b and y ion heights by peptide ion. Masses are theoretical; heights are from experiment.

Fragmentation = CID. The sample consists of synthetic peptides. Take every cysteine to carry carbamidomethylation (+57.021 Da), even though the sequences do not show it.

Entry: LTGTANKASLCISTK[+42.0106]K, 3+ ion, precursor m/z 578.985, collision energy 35
215.139 8 b2
309.695 2 y5^2
317.218 1 y2
373.208 2 b4
379.214 1 b8^2
389.710 6 y6^2
418.266 5 y3
422.730 2 b9^2
444.245 1 b5
446.252 3 y7^2
479.272 5 b10^2
489.768 2 y8^2
505.298 25 y4
525.287 3 y9^2
558.288 10 b6
559.287 11 b11^2
615.829 4 b12^2
618.382 19 y5
646.356 4 y11^2
659.345 3 b13^2
681.874 19 y12^2
686.383 2 b7
709.869 2 b14^2
732.398 6 y13^2
757.420 1 b8
760.909 100 y14^2
778.413 13 y6
794.922 6 b15^2
811.433 16 y15^2
844.452 5 b9
891.497 1 y7
957.536 3 b10
978.529 2 y8
1049.566 1 y9
1117.567 1 b11

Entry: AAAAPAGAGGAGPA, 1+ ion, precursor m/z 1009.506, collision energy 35
429.209 2 y6
500.246 10 y7
510.267 5 b7
557.268 7 y8
581.304 6 b8
628.305 9 y9
638.326 3 b9
695.347 47 b10
725.358 67 y10
766.384 37 b11
796.395 100 y11
823.406 32 b12
867.432 35 y12
920.458 43 b13
938.469 1 y13

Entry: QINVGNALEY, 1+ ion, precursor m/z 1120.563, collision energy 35
356.193 4 b3
455.261 12 b4
495.245 8 y4
512.283 2 b5
609.288 16 y5
626.326 6 b6
666.309 12 y6
697.363 16 b7
765.378 22 y7
810.447 35 b8
879.421 41 y8
939.489 100 b9

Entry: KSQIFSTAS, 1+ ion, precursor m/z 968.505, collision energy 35
344.193 2 b3
457.277 8 b4
512.235 3 y5
604.345 22 b5
625.319 3 y6
691.377 14 b6
753.378 2 y7
792.425 30 b7
840.410 3 y8
863.462 100 b8

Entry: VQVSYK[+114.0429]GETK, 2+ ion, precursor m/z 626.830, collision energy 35
228.134 51 b2
248.160 10 y2
327.203 17 b3
377.203 2 y3
414.235 4 b4
434.225 28 y4
463.733 1 y7^2
513.267 19 y8^2
553.777 2 b9^2
577.298 12 b5
676.362 19 y5
819.436 16 b6
839.426 20 y6
876.457 4 b7
926.458 84 y7
1005.500 16 b8
1025.526 100 y8
1106.548 8 b9
1153.585 1 y9

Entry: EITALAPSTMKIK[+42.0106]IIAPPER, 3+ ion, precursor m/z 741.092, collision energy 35
398.240 2 y7^2
415.219 3 b4
483.293 3 y8^2
498.267 66 y4
528.303 5 b5
539.835 2 y9^2
569.304 19 y5
599.340 15 b6
603.882 2 y10^2
628.850 1 b12^2
669.402 3 y11^2
682.388 17 y6
696.393 2 b7
713.902 7 b13^2
719.926 3 y12^2
763.442 1 y13^2
770.444 17 b14^2
783.425 1 b8
795.472 11 y7
811.969 100 y14^2
826.986 19 b15^2
847.487 51 y15^2
862.505 62 b16^2
884.472 1 b9
904.029 8 y16^2
911.031 1 b17^2
939.548 8 y17^2
965.578 2 y8
990.072 24 y18^2
1015.513 1 b10
1256.692 2 b12

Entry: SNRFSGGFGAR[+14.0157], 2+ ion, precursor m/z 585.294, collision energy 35
189.135 26 y1
202.082 7 b2
260.172 4 y2
261.145 3 y5^2
289.656 1 y6^2
296.646 2 b5^2
317.193 9 y3
325.156 2 b6^2
333.172 25 y7^2
353.667 2 b7^2
358.183 29 b3
406.706 1 y8^2
455.712 10 b9^2
464.262 10 y4
484.757 25 y9^2
491.230 4 b10^2
505.252 13 b4
521.283 22 y5
541.778 100 y10^2
578.305 37 y6
592.284 5 b5
649.305 7 b6
665.337 75 y7
706.327 11 b7
812.405 92 y8
853.395 17 b8
910.417 21 b9
968.506 2 y9
981.454 73 b10

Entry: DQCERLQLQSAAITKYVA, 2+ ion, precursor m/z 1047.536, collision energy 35
352.187 1 y3
480.282 4 y4
581.329 11 y5
586.280 2 b9^2
629.796 1 b10^2
665.314 4 b11^2
689.267 5 b5
694.413 3 y6
700.833 9 b12^2
757.375 3 b13^2
765.451 3 y7
781.457 4 y14^2
802.351 7 b6
807.899 12 b14^2
836.488 2 y8
845.978 3 y15^2
871.946 2 b15^2
923.520 6 y9
925.993 4 y16^2
930.410 18 b7
953.478 100 b16^2
990.023 37 y17^2
1003.012 84 b17^2
1164.662 3 y11
1171.552 22 b9
1258.584 8 b10
1292.721 3 y12
1329.622 18 b11
1400.659 25 b12
1513.743 46 b13
1614.790 14 b14
1742.885 4 b15

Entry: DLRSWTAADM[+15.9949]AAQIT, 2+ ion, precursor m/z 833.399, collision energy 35
361.208 2 y3
385.219 3 b3
617.780 3 b11^2
650.318 2 y6
653.298 7 b12^2
658.331 5 b5
717.328 24 b13^2
719.343 2 y13^2
759.378 11 b6
765.345 34 y7
773.870 100 b14^2
775.885 4 y14^2
901.453 8 b8
907.419 3 y9
1008.467 3 y10
1016.480 3 b9
1163.515 4 b10
1234.552 4 b11
1281.578 1 y12
1305.589 10 b12
1433.648 5 b13

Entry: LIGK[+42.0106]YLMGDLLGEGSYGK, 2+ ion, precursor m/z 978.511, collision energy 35
367.198 5 y3
454.230 12 y4
511.251 22 y5
617.366 16 b5
640.294 9 y6
697.315 81 y7
730.450 20 b6
751.863 2 y14^2
810.399 27 y8
836.916 5 y15^2
861.490 32 b7
865.427 24 y16^2
876.948 1 b16^2
905.458 2 b17^2
918.512 7 b8
921.969 4 y17^2
923.483 21 y9
1033.539 17 b9
1038.510 20 y10
1095.532 100 y11
1146.623 22 b10
1226.572 70 y12
1259.707 37 b11
1316.728 6 b12
1339.656 47 y13
1445.771 17 b13
1502.792 53 b14
1589.824 5 b15
1729.847 7 y16
1752.888 6 b16
1809.909 3 b17

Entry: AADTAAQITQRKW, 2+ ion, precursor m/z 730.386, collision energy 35
258.108 7 b3
333.192 5 y2
359.156 10 b4
430.193 24 b5
480.275 5 y7^2
489.293 22 y3
501.230 18 b6
515.793 20 y8^2
551.312 17 y9^2
564.294 9 b11^2
601.836 100 y10^2
617.352 21 y4
628.341 42 b12^2
629.289 17 b7
659.349 41 y11^2
694.868 10 y12^2
718.399 61 y5
742.373 17 b8
831.484 56 y6
843.421 13 b9
959.542 51 y7
971.479 9 b10
1030.579 54 y8
1101.616 12 y9
1127.580 37 b11
1202.664 2 y10
1255.675 8 b12
1317.691 1 y11

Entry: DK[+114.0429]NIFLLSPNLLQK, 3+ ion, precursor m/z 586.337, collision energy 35
275.171 3 y2
356.721 36 y6^2
358.172 5 b2
366.687 3 b5^2
388.255 4 y3
400.237 40 y7^2
423.229 22 b6^2
456.779 16 y8^2
472.215 2 b3
479.771 62 b7^2
501.340 4 y4
513.321 8 y9^2
523.287 94 b8^2
571.814 2 b9^2
615.382 4 y5
628.835 2 b10^2
685.377 6 b11^2
700.419 3 y12^2
712.435 100 y6
732.367 16 b5
741.919 4 b12^2
799.467 66 y7
805.949 15 b13^2
845.452 38 b6
912.551 18 y8
958.536 15 b7
1025.635 3 y9
1045.568 6 b8